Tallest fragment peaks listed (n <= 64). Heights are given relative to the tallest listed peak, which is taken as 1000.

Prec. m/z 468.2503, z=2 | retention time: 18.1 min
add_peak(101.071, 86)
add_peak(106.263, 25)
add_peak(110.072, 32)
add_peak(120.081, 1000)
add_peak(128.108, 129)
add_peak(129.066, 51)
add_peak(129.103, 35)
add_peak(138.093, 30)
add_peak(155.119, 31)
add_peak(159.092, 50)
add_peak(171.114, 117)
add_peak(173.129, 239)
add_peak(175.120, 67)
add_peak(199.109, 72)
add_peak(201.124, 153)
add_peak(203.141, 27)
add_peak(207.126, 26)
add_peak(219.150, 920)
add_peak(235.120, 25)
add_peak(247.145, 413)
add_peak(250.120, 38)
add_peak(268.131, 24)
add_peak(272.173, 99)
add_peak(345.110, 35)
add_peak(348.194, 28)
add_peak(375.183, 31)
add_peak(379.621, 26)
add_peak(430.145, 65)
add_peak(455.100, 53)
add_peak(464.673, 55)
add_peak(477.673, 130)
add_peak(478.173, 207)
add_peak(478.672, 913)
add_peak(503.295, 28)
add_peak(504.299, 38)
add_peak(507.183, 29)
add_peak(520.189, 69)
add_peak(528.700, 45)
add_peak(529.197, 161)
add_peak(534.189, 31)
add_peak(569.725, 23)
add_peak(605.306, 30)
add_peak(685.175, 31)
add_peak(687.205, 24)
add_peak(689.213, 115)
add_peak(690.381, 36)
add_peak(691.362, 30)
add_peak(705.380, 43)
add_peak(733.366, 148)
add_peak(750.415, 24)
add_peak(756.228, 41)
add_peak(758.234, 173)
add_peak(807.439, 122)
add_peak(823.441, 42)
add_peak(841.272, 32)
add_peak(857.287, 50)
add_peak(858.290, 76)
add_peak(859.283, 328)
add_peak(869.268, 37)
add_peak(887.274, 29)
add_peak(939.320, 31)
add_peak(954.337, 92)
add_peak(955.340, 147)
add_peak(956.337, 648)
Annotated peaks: 203.14 = y2 +LA | 750.42 = y6 | 807.44 = y7 +G | 129.07 = b2 +GA | 733.37 = b7 | 101.07 = a2
Suggested sequence: GAGYRVELA
ID confidence: fairly confident
Chemical formula: C41H66N12O13
Precursor error: -1.3 ppm
Explained intensity: 6%
Cleavages seen: 3 of 8
Organism: Acididesulfobacillus acetoxydans
Order taken from the database: G1-A2, Y4-E7, L8-A9

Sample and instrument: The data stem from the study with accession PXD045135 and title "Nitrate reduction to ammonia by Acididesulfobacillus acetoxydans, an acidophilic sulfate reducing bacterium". The biological source of the sample is Acididesulfobacillus acetoxydans. Conditions of this sample: strain: DSM 29876; material: cells; medium: anoxic basal medium with glycerol and yeast extract; time: mid-exponential phase; treatment: nitrate as electron acceptor (20 mM nitrate). Peptides were generated by digestion with trypsin. These are HCD spectra acquired on Orbitrap Exploris 480.